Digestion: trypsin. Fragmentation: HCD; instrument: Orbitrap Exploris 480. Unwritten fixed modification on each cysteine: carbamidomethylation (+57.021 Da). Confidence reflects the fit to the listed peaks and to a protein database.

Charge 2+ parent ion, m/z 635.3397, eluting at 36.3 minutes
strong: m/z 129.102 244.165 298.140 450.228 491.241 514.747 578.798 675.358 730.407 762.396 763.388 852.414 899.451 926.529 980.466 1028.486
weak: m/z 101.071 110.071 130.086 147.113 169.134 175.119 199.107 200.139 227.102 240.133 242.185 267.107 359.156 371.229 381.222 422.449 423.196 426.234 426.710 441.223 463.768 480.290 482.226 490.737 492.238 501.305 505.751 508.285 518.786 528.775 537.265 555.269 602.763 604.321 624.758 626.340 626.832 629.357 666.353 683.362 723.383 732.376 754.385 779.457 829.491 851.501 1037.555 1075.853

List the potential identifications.
LKEHSAIGCVR, 99%

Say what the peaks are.
m/z 110.071: immonium H
m/z 175.119: y1
m/z 242.185: b2
m/z 371.229: b3
m/z 381.222: b7-H2O++
m/z 441.223: y8-H2O++
m/z 450.228: y8++
m/z 480.290: a4
m/z 491.241: y4
m/z 505.751: y9-H2O++
m/z 508.285: b4
m/z 514.747: y9++
m/z 578.798: y10++
m/z 604.321: y5
m/z 626.340: precursor-H2O++
m/z 626.832: precursor-NH3++
m/z 666.353: b6
m/z 675.358: y6
m/z 762.396: y7
m/z 899.451: y8
m/z 1028.486: y9

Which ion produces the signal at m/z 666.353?
The peak at m/z 666.353 belongs to b6, i.e. the first 6 residues (LKEHSA), charge 1+.

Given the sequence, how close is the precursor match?
Error in ppm: -0.9 (calculated m/z 635.3402).

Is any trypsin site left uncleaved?
1; cleavage was missed after K2.

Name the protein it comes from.
Epimerase involved in vicibactin siderophore synthesis (vbsL, Q1M4E2, Rhizobium johnstonii), residues 283 to 293; it is shared, with other genes numbering 1.